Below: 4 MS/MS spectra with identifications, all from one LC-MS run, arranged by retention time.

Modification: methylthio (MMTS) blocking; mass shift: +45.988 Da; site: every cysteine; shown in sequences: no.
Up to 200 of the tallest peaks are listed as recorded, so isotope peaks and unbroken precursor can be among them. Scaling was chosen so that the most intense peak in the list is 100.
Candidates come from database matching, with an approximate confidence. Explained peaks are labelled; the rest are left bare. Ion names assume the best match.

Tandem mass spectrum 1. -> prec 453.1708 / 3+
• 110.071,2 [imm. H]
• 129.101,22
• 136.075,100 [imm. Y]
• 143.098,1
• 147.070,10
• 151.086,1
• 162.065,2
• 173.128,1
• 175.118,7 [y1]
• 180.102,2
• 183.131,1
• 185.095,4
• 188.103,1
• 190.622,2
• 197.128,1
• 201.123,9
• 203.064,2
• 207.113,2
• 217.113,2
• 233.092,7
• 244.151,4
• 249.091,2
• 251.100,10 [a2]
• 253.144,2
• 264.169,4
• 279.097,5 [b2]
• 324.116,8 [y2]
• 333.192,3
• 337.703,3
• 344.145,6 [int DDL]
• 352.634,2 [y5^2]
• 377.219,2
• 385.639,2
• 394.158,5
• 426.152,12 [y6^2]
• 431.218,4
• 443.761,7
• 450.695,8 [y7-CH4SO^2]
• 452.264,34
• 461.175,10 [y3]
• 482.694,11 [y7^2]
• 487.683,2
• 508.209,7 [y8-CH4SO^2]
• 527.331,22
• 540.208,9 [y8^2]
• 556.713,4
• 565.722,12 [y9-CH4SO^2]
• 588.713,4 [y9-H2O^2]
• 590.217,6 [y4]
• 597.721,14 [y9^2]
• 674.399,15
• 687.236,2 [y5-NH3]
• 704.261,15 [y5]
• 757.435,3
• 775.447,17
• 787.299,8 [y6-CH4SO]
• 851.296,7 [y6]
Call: YDDLM[Oxidation]NEHCR
Est. probability: 0.99
Other candidates: none in contention

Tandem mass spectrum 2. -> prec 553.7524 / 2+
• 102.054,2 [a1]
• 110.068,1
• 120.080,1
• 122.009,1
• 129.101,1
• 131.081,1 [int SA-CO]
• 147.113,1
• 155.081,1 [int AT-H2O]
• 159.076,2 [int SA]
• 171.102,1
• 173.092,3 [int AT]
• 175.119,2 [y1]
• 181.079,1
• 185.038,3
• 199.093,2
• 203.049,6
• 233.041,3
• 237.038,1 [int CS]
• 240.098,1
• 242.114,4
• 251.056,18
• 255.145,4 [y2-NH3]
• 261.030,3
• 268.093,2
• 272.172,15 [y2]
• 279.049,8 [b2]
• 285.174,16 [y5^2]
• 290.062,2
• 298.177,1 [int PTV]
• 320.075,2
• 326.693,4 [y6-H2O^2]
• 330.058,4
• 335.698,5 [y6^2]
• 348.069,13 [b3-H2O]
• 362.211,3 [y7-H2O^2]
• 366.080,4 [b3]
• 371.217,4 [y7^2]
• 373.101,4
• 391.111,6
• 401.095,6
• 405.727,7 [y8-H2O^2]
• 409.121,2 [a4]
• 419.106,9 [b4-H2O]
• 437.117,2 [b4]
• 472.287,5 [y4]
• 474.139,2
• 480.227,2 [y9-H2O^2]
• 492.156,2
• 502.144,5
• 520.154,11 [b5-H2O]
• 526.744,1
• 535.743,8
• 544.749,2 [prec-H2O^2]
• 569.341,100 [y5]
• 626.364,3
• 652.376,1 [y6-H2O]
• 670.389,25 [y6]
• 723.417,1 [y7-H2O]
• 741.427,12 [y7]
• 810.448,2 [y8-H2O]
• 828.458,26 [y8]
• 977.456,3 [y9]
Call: ECSATPTVPR
Est. probability: 0.99
Other candidates: none in contention

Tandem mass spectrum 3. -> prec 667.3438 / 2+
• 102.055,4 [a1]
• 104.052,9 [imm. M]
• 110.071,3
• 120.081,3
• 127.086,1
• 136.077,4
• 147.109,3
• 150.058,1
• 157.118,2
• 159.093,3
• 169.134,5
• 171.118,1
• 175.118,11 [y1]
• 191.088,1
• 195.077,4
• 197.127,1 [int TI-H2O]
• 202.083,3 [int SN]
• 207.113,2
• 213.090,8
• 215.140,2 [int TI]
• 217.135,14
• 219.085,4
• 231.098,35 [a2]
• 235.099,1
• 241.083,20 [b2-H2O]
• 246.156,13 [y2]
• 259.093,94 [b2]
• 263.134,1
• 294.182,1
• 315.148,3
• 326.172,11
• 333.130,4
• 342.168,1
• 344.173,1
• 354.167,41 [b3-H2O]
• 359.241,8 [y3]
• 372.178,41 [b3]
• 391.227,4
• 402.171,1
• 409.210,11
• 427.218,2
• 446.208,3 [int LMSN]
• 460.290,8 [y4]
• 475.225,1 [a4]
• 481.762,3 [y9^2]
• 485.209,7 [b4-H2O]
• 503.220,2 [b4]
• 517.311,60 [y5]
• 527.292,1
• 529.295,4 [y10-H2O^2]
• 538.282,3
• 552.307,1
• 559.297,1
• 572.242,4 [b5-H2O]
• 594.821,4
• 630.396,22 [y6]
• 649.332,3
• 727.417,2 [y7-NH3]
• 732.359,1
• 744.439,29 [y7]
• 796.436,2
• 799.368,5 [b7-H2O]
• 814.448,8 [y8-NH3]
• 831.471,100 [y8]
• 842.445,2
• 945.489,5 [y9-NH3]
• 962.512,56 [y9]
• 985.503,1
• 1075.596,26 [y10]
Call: EELMSNLGTIAR
Est. probability: 0.99
Other candidates: none in contention

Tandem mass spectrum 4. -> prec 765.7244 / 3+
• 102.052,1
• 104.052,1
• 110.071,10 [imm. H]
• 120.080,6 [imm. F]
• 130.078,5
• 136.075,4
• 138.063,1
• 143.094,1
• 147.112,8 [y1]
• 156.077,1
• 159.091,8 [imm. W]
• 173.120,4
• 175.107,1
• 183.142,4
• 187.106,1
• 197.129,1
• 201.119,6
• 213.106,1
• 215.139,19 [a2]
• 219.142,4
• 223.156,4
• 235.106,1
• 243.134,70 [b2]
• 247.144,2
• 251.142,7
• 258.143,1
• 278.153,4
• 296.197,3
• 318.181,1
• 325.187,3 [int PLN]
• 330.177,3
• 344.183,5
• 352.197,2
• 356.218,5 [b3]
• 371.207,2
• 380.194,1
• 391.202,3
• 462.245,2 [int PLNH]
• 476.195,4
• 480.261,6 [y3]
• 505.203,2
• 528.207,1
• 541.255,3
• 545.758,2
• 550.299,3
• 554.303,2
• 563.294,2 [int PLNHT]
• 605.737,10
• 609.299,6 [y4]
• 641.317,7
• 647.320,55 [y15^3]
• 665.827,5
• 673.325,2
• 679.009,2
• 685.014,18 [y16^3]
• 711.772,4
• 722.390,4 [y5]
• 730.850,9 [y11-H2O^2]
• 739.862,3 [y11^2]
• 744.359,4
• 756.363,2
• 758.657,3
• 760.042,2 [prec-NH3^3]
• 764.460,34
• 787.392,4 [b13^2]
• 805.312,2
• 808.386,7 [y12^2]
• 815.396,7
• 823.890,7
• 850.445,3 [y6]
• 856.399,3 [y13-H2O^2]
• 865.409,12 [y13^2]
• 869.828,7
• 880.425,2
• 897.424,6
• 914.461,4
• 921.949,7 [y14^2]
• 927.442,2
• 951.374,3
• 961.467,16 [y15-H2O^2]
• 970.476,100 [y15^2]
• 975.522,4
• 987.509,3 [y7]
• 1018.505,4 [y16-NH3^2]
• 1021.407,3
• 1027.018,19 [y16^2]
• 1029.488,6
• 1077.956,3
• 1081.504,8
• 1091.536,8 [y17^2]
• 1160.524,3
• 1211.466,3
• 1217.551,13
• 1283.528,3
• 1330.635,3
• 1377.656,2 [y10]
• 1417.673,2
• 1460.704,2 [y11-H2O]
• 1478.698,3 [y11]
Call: IEIPLNHTFNEHQIEWFK
Est. probability: 0.99
Other candidates: none in contention

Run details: This sample is of Heligmosomoides polygyrus bakeri origin. Digestion was done with trypsin. Recorded on LTQ Orbitrap Elite.